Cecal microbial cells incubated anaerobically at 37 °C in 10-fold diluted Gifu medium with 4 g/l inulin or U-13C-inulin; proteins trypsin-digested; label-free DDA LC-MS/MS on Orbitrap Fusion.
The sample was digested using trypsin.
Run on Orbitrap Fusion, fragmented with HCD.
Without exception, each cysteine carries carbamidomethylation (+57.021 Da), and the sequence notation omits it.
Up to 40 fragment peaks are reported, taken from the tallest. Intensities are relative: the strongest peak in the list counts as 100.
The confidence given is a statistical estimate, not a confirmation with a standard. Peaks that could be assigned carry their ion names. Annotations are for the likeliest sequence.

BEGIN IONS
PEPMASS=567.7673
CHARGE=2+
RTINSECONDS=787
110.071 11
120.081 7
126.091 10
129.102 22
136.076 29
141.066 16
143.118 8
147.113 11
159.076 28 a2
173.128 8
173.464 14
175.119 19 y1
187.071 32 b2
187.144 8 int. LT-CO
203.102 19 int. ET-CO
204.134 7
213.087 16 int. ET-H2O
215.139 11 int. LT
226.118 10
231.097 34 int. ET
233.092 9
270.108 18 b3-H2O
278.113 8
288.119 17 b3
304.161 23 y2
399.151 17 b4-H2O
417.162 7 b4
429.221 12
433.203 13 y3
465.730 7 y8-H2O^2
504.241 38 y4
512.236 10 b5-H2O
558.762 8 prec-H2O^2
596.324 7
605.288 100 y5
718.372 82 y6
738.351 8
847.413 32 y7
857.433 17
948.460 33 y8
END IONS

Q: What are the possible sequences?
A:
#1 GETELTAEER | 99%